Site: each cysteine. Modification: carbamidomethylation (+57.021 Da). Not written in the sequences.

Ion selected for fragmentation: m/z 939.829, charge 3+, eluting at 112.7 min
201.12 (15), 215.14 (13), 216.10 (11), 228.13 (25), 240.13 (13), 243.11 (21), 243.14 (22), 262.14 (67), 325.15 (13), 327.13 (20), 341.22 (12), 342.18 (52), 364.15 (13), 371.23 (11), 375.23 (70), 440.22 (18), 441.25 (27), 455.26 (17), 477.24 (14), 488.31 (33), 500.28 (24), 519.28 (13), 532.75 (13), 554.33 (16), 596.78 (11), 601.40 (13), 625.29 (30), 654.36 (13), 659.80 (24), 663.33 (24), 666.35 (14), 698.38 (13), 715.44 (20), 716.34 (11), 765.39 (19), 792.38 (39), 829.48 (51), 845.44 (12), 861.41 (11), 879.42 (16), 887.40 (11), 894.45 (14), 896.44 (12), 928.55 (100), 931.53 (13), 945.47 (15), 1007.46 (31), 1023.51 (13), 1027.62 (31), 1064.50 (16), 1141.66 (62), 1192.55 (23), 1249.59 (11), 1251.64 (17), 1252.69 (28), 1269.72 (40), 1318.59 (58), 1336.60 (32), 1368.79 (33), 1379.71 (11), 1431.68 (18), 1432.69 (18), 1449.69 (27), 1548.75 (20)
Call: [Acetyl]-KSLEYESQGQGSIVQNVVNNLIIDK, good, 85% or other, speculative, 15%
Cleavages seen: 21 of 24
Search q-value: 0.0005
Precursor neutral mass: 2816.465 Da
Residues the ladder does not order: K1-L3, D24-K25
Fragment matches:
ion	m/z
y8	928.55
y3	375.23
y2	262.14
y10	1141.66
b12-18	1318.59
int. VQN	342.18
y7	829.48
y11	1269.72
b6	792.38
y12	1368.79
y4	488.31
b12	1336.60
b8	1007.46
y9	1027.62
b11^2	625.29
y11-17	1252.69
b13	1449.69
int. VQNV	441.25
int. VQ	228.13
b5	663.33
b12-18^2	659.80
b4	500.28
b10	1192.55
int. LE	243.14
int. QN	243.11
b14	1548.75
y6	715.44
b13-17	1432.69
b7^2	440.22
b13-18	1431.68
int. IVQN	455.26
b7	879.42
b9	1064.50
b17^2	945.47
int. SL	201.12
b9^2	532.75
int. LE-28	215.14
y5	601.40
b2-18	240.13
int. IVQ	341.22
b7-18	861.41
b11	1249.59
b3	371.23
b13-18^2	716.34
b10^2	596.78
int. SQ	216.10

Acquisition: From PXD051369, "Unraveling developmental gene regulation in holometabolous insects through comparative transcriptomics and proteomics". The specimen is from Bombyx mori. The sample: material: whole animal; time: egg, freshly laid (white); stage: egg. Peptides were produced with trypsin as the protease. Precursors were fragmented using HCD; instrument: Orbitrap Exploris 480.